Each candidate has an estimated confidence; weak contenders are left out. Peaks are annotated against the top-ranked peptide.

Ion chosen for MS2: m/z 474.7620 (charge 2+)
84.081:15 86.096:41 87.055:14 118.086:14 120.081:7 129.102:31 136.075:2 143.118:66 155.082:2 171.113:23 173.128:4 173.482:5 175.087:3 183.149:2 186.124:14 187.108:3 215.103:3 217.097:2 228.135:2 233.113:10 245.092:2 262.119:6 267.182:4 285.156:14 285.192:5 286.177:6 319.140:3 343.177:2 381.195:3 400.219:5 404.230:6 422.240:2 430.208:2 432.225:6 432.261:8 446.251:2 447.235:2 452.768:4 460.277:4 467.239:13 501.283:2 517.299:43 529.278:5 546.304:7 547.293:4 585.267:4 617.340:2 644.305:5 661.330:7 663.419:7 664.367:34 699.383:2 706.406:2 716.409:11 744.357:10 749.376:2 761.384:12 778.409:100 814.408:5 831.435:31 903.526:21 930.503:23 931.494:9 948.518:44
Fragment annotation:
  118.086 y1 +V
  233.113 y2 +D
  460.277 y4 +KV
  517.299 y5 +G
  664.367 y6 +F
  778.409 y7 +N
  446.251 y8(2+) +L
  171.113 b2 +GL
  285.156 b3 +N
  432.225 b4 +F
  617.340 b6 +GK
  716.409 b7 +V
  831.435 b8 +D
  215.103 y2-H2O
  761.384 y7-NH3
  381.195 y7-NH3(2+)
  699.383 b7-NH3
  814.408 b8-NH3
  143.118 a2
  404.230 a4
  948.518 p
  186.124 internal GK
  228.135 internal LN
  262.119 internal NF
  285.192 internal GKV
  319.140 internal NFG
  400.219 internal GKVD
  432.261 internal FGKV
  447.235 internal NFGK
  84.081 K-NH3 immonium
  86.096 L/I immonium
  87.055 N immonium
  120.081 F immonium
Proposed sequence: GLNFGKVDV, 0.99
Mods: none; Calculated mass: 947.5076 Da; Mass error: +1.9 ppm; Bond coverage: 8 of 8; Protein match: Thioredoxin-related transmembrane protein 2 (TMX2, Q9Y320); Observed mass: 947.509 Da

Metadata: Species: Homo sapiens. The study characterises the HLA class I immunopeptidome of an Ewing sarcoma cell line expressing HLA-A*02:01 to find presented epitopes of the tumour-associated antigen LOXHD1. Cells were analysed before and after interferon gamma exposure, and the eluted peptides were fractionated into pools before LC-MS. Conditions of this sample: run type: fraction series; strain: SK-N-MC expressing HLA-A*02:01; material: cells; health: Ewing sarcoma; treatment: untreated; extract: HLA class I peptides (bb7.2 immunoprecipitation); fraction: 2. The analysis was done without digesting the sample with a protease. The spectra were recorded on Orbitrap Fusion.